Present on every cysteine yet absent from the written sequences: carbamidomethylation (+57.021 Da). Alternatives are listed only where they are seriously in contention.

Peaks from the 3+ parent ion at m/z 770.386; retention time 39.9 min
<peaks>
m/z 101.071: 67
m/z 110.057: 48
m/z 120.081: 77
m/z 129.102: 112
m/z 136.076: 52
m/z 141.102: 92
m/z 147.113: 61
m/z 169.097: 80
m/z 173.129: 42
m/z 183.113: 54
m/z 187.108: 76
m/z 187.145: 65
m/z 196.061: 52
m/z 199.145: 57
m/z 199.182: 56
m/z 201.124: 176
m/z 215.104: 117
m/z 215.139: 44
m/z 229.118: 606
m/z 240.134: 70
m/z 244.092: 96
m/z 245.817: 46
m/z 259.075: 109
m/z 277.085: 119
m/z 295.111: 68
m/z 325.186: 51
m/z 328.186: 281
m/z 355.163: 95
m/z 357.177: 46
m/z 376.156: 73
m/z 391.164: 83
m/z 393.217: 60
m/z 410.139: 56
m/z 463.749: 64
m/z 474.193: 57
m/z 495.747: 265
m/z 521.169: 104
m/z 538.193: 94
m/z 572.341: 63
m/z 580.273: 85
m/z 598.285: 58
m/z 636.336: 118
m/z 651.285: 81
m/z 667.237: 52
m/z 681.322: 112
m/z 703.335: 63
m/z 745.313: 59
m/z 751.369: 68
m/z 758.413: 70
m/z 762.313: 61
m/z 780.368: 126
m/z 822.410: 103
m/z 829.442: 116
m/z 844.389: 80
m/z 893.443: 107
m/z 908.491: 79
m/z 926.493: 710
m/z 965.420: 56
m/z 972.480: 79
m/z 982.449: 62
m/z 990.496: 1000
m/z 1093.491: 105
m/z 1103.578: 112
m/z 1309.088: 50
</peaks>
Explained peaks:
147.113 y1
393.217 y3
636.336 y5
751.369 y6
822.410 y7
893.443 y8
990.496 y9
495.747 y9++
1103.578 y10
229.118 b2
328.186 b3
703.335 b6
965.420 b8
1093.491 b9
129.102 y1-H2O
572.341 y5-CH4SO
829.442 y8-CH4SO
926.493 y9-CH4SO
972.480 y9-H2O
463.749 y9-CH4SO++
201.124 a2
141.102 int PA-CO
169.097 int PA
187.108 int DV-CO
199.145 int VV
215.104 int DV
240.134 int PAA
244.092 int DQ
259.075 int EM[+15.9949]-H2O
277.085 int EM[+15.9949]
295.111 int M[+15.9949]F
355.163 int PAAD
357.177 int DQL
376.156 int VEM[+15.9949]
391.164 int FDQ
410.139 int M[+15.9949]FD
598.285 int PAADKD
101.071 Imm-Q
120.081 Imm-F
Suggested sequence: IDVVEM[+15.9949]FDQLIPAADKDM[+15.9949]VK, probability 0.99
Elemental formula: C101H165N23O34S2
Theoretical neutral mass: 2308.1331 Da
Backbone bonds with an ion: 13 of 19
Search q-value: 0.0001
Species: Vibrio anguillarum

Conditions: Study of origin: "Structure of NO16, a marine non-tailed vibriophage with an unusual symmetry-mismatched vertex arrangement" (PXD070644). The study's record names Vibrio anguillarum and Elsinorevirus NO16. The sample: material: SDS-PAGE gel band (60 kDa) of purified phage preparation; extract: in-gel trypsin digestion. Proteolysis: trypsin. MS/MS on Orbitrap Exploris 240, fragmentation by HCD.